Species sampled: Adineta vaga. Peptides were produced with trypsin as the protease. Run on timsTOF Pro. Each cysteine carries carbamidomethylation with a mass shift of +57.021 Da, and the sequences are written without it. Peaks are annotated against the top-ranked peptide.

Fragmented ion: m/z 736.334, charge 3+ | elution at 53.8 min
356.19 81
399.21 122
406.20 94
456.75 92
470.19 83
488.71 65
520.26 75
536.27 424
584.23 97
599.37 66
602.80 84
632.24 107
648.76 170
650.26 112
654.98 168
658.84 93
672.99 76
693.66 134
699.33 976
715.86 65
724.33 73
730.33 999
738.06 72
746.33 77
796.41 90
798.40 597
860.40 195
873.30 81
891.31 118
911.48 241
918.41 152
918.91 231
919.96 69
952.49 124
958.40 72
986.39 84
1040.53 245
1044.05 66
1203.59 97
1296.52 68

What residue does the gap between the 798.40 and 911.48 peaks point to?
Gap: 113.08 | Match: leucine or isoleucine (L/I) | Residue mass: 113.08

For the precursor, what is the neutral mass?
A neutral mass of 2205.980 Da follows from (m/z − 1.00728) × 3.

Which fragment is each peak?
ion	m/z
y3	399.21
y4	536.27
y5	699.33
y6	798.40
y7	911.48
y8	1040.53
y9	1203.59
y10++	658.84
y11++	715.86
y13++	860.40
b7	891.31
b9++	584.23
b10	1296.52
b10++	648.76
b4-H2O	470.19
b7-H2O	873.30
b8-H2O	986.39
prec-H2O+++	730.33
internal-IYE	406.20

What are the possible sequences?
EDKDCENIYELVYHSHR, probability 99%

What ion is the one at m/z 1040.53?
m/z 1040.53 is identified as y8, representing the last 8 residues (ELVYHSHR), charge 1+.